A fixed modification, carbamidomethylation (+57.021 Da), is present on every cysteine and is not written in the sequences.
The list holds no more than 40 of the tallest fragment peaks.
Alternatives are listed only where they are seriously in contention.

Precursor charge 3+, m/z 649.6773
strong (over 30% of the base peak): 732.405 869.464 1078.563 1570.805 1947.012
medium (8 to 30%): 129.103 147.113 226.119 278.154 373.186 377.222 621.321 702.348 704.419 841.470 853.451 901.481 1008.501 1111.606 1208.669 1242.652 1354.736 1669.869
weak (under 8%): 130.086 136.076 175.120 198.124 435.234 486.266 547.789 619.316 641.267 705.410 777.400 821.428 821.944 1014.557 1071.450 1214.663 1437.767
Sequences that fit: {"IRDAYIHPQFITDVMK": "almost certain, 99%"}
Mods: none
Molecular formula: C89H139N23O24S
Matched intensity: 79%
Bonds covered: 9 of 15
Measured neutral mass: 1946.010 Da
Residues whose order the peaks leave open: I1-Y5, P8-Q9, T12-D13
Annotated peaks: 147.113 (y1 +K), 278.154 (y2 +M), 377.222 (y3 +V), 853.451 (y7), 1078.563 (y9 +PQ), 619.316 (b5), 732.405 (b6 +I), 869.464 (b7 +H), 435.234 (b7++), 547.789 (b9++ +PQ), 621.321 (b10++ +F), 1354.736 (b11 +I), 1570.805 (b13 +TD), 1669.869 (b14 +V), 129.103 (y1-H2O), 130.086 (y1-NH3), 1437.767 (b12-H2O), 777.400 (b13-NH3++), 841.470 (a7), 1947.012 (p), 198.124 (int. PQ-CO), 226.119 (int. PQ), 373.186 (int. PQF), 702.348 (int. PQFITD), 136.076 (imm. Y)

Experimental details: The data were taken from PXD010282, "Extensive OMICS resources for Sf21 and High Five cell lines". The study's record names Spodoptera frugiperda and Trichoplusia ni. enzyme=trypsin. Charge deconvolution was applied to those fragments whose charge was readable.